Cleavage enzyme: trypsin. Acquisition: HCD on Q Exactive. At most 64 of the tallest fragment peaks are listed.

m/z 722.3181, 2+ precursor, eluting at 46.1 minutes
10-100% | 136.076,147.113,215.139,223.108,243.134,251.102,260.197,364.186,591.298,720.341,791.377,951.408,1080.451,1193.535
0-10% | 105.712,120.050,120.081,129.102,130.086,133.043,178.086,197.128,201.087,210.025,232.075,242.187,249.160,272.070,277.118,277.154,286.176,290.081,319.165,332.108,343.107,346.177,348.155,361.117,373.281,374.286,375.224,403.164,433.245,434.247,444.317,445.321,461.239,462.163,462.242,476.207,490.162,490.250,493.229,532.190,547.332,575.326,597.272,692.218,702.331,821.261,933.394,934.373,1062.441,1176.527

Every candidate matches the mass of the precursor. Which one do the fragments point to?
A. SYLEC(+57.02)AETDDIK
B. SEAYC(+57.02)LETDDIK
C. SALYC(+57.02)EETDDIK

A
Match counts for b and y ions: 15 for A, 6 for B and 6 for C.

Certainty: firm, 99%
Fragment assignments: 223.108 a2, 251.102 b2, 951.408 y8, 1080.451 y9, 791.377 y7, 260.197 y2, 1193.535 y10, 243.134 int(LE), 364.186 b3, 591.298 y5, 147.113 y1, 215.139 int(LE-CO), 720.341 y6, 136.076 imm. Y, 129.102 y1-H2O, 1062.441 y9-H2O, 375.224 y3, 490.250 y4, 403.164 int(LEC(+57.02)), 476.207 y8^2+, 130.086 y1-NH3, 133.043 imm. C(cam), 361.117 int(EC(+57.02)A), 343.107 int(EC(+57.02)A-H2O), 272.070 int(EC(+57.02)-H2O), 249.160 int(YL-CO), 934.373 y8-NH3, 493.229 b4, 277.154 int(YL), 702.331 y6-H2O, 332.108 int(TDD), 290.081 int(EC(+57.02)), 201.087 int(AE), 242.187 y2-H2O, 933.394 y8-H2O, 232.075 int(C(+57.02)A), 597.272 y10^2+, 346.177 b3-H2O, 490.162 int(EC(+57.02)AE), 462.163 int(C(+57.02)AET)